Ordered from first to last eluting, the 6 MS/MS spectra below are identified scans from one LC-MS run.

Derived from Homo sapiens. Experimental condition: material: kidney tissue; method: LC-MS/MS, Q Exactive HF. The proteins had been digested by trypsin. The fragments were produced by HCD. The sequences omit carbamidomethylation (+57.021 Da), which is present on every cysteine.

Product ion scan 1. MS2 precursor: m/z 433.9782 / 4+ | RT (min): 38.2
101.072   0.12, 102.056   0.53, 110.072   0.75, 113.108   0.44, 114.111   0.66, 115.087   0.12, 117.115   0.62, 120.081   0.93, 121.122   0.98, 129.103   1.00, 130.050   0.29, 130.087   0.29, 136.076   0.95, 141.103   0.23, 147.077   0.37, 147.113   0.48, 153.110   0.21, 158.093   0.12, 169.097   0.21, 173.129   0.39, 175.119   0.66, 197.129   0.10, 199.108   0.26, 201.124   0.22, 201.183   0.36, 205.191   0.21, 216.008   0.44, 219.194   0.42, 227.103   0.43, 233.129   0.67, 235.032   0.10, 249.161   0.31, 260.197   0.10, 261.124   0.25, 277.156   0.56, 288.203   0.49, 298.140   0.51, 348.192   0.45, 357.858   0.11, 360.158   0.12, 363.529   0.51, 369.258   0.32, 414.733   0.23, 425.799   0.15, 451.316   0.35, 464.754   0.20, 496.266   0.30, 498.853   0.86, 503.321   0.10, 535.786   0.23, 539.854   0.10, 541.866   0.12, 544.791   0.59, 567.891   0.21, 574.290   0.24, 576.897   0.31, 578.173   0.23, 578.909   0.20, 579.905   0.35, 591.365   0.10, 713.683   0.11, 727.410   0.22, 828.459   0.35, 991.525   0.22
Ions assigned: y1-H2O (129.103); Y immonium (136.076); H immonium (110.072); y9^2+ (544.791); b2 (277.156); E immonium (102.056); int(APE) (298.140); y9^3+ (363.529); y1 (147.113); b3 (348.192); y7 (828.459); a2 (249.161); y8^2+ (496.266); y1-NH3 (130.087); b5 (574.290); y7^2+ (414.733); y9-H2O^2+ (535.786); y6 (727.410); y8 (991.525); y2 (260.197); y4 (503.321)
Leading candidate: IYAPEAPYTSHDKLK, high, 99%
Precursor mass error: +0.3 ppm

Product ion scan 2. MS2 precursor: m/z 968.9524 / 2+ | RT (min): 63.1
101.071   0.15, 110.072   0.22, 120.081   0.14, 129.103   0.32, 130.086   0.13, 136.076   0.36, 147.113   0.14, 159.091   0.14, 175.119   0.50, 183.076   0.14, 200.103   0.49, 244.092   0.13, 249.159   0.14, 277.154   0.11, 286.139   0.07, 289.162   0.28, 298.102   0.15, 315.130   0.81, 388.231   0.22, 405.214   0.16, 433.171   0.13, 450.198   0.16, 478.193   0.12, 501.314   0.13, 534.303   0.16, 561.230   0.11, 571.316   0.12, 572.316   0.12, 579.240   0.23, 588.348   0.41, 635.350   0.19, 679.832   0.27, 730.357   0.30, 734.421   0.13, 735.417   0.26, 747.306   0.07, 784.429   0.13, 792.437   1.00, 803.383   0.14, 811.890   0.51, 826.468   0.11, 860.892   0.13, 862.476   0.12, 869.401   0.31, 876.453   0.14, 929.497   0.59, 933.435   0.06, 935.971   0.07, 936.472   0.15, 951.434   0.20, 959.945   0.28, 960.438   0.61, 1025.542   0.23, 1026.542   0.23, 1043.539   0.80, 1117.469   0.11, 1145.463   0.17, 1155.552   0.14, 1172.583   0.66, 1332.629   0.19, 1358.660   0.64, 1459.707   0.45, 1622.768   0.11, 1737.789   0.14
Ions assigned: y7 (792.437); b3 (315.130); y9 (1043.539); y10 (1172.583); y11 (1358.660); p-NH3^2+ (960.438); y8 (929.497); y13^2+ (811.890); y1 (175.119); b2 (200.103); y12 (1459.707); y5 (588.348); Y immonium (136.076); y14^2+ (869.401); y12^2+ (730.357); y2 (289.162); p-H2O^2+ (959.945); y11^2+ (679.832); y6 (735.417); b5 (579.240); H immonium (110.072); y3 (388.231); b9 (1145.463); int(GFSL) (405.214); a4 (450.198); Q immonium (101.071); b3-NH3 (298.102); W immonium (159.091); y13-NH3^2+ (803.383); y10-NH3 (1155.552); F immonium (120.081); b2-NH3 (183.076); y14 (1737.789); int(QD) (244.092); y4 (501.314); y14-NH3^2+ (860.892); b4 (478.193); y5-NH3 (571.316); y13 (1622.768); b5-H2O (561.230); a9 (1117.469); b6-H2O (747.306); y15^2+ (933.435)
Leading candidate: AQDYTWENHGFSLVNR, high, 99%
Precursor mass error: +2.0 ppm

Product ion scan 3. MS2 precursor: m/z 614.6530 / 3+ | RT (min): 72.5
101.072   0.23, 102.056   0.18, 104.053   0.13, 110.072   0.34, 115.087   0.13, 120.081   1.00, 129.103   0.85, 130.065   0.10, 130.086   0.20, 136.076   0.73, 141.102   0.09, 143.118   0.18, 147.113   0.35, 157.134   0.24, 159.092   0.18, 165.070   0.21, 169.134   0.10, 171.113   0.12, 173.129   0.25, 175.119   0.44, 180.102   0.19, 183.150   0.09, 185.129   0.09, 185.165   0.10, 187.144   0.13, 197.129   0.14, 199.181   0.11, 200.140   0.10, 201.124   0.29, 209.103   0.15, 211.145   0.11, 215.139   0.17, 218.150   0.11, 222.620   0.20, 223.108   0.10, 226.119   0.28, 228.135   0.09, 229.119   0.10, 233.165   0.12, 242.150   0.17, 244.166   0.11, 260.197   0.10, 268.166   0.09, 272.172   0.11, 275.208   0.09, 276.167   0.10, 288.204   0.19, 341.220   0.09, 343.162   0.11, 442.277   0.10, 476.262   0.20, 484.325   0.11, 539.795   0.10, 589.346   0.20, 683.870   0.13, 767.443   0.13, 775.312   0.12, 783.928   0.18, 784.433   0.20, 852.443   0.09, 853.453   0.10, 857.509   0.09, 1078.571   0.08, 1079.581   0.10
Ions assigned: y1-H2O (129.103); y1 (147.113); H immonium (110.072); y2-NH3 (201.124); Q immonium (101.072); y1-NH3 (130.086); y14^2+ isotope (784.433); E immonium (102.056); y14^2+ (783.928); M immonium (104.053); y7 (767.443); y12^2+ (683.870); y2 (218.150); y2-H2O (200.140)
Leading candidate: M(ox)QSINEDLKDILHAAK, fairly high, 90%
Precursor mass error: +1.0 ppm

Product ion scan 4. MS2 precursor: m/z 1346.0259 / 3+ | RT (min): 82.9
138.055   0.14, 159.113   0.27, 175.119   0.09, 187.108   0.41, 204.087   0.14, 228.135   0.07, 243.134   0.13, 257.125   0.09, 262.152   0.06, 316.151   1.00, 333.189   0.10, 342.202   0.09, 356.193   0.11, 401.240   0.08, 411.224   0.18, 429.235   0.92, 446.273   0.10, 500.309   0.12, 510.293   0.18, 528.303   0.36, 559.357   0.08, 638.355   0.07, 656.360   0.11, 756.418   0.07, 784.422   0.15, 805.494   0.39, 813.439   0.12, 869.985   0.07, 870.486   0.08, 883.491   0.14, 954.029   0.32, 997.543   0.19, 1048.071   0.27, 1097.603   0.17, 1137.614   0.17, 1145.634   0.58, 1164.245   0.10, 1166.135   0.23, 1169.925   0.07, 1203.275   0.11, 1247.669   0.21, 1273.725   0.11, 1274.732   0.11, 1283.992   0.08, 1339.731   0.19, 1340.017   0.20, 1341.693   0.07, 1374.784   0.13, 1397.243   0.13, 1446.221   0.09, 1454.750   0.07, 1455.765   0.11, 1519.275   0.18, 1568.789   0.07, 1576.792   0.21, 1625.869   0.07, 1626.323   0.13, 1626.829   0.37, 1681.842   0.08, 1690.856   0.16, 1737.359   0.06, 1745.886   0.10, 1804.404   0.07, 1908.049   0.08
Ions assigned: b3 (316.151); b4 (429.235); y10 (1145.634); b2 (187.108); y7 (805.494); y30^2+ isotope (1626.829); b5 (528.303); y18^2+ (954.029); y20^2+ (1048.071); a2 (159.113); y22^2+ (1166.135); y23^2+ (1247.669); y29^2+ (1576.792); p-NH3^3+ (1340.017); y19^2+ (997.543); y25^2+ (1339.731); b5-H2O (510.293); b4-H2O (411.224); y28^2+ (1519.275); y21^2+ (1097.603); b7 (784.422); b8 (883.491); int(EL) (243.134); y12 (1374.784); y30^2+ (1626.323); y26^2+ (1397.243); y15^2+ (813.439); a5 (500.309); y11 isotope (1274.732); y11 (1273.725); int(VQQ) (356.193); b6 (656.360); y3 (333.189); y4 (446.273); int(VEL) (342.202); y1 (175.119); int(QQ) (257.125); y31-NH3^2+ (1681.842); y16^2+ isotope (870.486); y5 (559.357); a4 (401.240); y13^2+ (756.418); b6-H2O (638.355); int(VQ) (228.135); y27^2+ (1454.750); y16^2+ (869.985); y15 (1625.869); y2 (262.152)
Leading candidate: SVELVQQVDEDDAIYHVTSPALGGHTKPQDFVILASR selected as M+1, fairly high, 90%

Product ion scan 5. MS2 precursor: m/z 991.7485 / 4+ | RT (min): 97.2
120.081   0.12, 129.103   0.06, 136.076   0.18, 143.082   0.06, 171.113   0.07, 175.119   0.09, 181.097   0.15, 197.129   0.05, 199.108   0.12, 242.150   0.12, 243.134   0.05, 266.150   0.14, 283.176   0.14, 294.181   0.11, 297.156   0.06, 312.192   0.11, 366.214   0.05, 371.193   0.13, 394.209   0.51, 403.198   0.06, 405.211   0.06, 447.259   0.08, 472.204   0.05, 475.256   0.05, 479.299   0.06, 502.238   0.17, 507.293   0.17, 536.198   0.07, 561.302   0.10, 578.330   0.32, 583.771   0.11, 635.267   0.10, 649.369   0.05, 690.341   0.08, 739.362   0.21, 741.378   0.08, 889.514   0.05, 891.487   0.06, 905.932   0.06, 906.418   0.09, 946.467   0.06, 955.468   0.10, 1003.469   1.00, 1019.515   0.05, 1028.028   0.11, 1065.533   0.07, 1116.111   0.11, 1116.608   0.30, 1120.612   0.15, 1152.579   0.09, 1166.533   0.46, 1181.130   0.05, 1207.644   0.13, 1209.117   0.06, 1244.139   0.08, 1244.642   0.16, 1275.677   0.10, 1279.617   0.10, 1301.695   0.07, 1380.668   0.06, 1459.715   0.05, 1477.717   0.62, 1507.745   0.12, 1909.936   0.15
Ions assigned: y9 (1003.469); y13 (1477.717); int(PPAQ) (394.209); int(PPAQLA) (578.330); y13^2+ (739.362); Y immonium (136.076); int(PPAQL) (507.293); y9^2+ (502.238); b24^2+ isotope (1244.642); int(PT-H2O) (181.097); b18 (1909.936); int(APP) (266.150); int(PT) (199.108); b14 (1507.745); F immonium (120.081); b3 (242.150); int(PTI) (312.192); y19^2+ (1028.028); int(PTI-H2O) (294.181); b18^2+ (955.468); y5 (561.302); b6 (635.267); y8 (906.418); y1 (175.119); y6 (690.341); b24^2+ (1244.139); int(AV) (171.113); int(PAQ) (297.156); b18-H2O^2+ (946.467); int(PSFA) (403.198); y12 (1380.668); b2 (143.082); y3 (405.211); int(PTIY) (475.256); y19-NH3^2+ (1019.515); b5 (472.204); y13-H2O (1459.715)
Leading candidate: AAVDDYPLPSHLDLPSFAPPAQLAPTIYPSEEGVTER, fairly high, 90%
Precursor mass error: +1.8 ppm

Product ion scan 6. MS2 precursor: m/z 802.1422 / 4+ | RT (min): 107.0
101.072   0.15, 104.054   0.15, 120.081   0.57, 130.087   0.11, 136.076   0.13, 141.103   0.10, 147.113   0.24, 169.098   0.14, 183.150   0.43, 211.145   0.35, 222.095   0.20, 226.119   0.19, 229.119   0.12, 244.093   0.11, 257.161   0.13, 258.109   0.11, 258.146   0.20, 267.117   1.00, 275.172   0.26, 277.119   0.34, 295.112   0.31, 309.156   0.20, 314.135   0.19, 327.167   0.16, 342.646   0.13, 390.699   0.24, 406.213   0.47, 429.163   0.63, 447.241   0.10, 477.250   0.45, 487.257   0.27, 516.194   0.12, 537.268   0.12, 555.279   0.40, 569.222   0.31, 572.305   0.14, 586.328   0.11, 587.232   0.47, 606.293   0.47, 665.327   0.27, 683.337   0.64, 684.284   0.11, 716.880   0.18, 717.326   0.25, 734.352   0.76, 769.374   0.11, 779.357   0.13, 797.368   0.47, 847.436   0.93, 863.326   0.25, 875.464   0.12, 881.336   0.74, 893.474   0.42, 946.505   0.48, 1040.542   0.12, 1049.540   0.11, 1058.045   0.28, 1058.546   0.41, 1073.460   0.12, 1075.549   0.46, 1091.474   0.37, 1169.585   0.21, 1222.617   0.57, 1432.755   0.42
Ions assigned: a2 (267.117); y7 (847.436); y6 (734.352); b8 (881.336); int(PTDD) (429.163); y10 (1222.617); F immonium (120.081); y8 (946.505); y3 (406.213); y5 (606.293); int(PTDDSA) (587.232); y9 (1075.549); y4 (477.250); int(PL-CO) (183.150); y12 (1432.755); y19^2+ isotope (1058.546); int(PAGTLD) (555.279); b10 (1091.474); int(PL) (211.145); int(FE) (277.119); b2 (295.112); y19^2+ (1058.045); int(PLFE) (487.257); y2 (275.172); y6-NH3 (717.326); b8-H2O (863.326); y1 (147.113); y2-NH3 (258.146); int(QP) (226.119); int(PTD) (314.135); y12^2+ (716.880); int(PAGT) (327.167); M immonium (104.054); Q immonium (101.072); int(AP) (169.098); Y immonium (136.076); y2-H2O (257.161); int(LD) (229.119); int(PTDDS) (516.194); b10-H2O (1073.460); y1-NH3 (130.087); y19-NH3^2+ (1049.540); int(QE) (258.109); int(DQ) (244.093); int(PLFEV) (586.328); int(AP-CO) (141.103)
Leading candidate: MYPTDDSAPLPAGTLDQPLFEVIQEAMQK, high, 99%
Precursor mass error: +1.2 ppm